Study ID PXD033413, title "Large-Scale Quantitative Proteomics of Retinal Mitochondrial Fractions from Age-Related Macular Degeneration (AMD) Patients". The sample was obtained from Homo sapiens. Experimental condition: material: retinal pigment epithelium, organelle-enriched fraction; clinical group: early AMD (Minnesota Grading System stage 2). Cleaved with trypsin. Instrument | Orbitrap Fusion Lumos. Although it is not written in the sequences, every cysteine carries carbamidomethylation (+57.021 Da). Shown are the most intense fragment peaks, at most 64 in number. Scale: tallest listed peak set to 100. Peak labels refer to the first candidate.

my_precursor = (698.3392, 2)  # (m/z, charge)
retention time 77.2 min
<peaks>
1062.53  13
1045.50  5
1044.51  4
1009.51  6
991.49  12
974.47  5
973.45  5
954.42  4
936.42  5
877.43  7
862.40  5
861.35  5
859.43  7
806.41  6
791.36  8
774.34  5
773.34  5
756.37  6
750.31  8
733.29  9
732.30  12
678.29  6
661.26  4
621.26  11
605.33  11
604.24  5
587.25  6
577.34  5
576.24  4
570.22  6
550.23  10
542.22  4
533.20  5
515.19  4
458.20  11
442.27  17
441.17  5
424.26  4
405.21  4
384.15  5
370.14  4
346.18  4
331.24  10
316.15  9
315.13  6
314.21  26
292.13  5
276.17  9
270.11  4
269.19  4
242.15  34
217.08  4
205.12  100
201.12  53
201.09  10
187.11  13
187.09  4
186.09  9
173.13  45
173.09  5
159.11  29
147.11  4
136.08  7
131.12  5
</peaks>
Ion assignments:
mz,ion
136.08,Y immonium
173.09,internal AE-CO
173.13,a2
186.09,internal AN
187.11,y2-H2O
201.09,internal AE
201.12,b2
205.12,y2
217.08,internal ES
242.15,internal LQ
292.13,internal QY
314.21,b3
315.13,internal NAE
316.15,y3-H2O
424.26,b4-H2O
442.27,b4
605.33,b5
773.34,y9-H2O
774.34,y9-NH3
791.36,y9
806.41,b8
859.43,b9-H2O
936.42,y10-H2O
954.42,y10
991.49,b10
1044.51,b11-H2O
1045.50,b11-NH3
1062.53,b11
Suggested sequence: SLLQYGGSANAESV [0.99]
Theoretical neutral mass: 1394.6678 Da
Precursor error: -2.8 ppm
Explained intensity: 64%
Bond coverage: 8 of 13
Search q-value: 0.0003
Species: Homo sapiens
Observed mass: 1394.664 Da
Specificity: one end was not made by the enzyme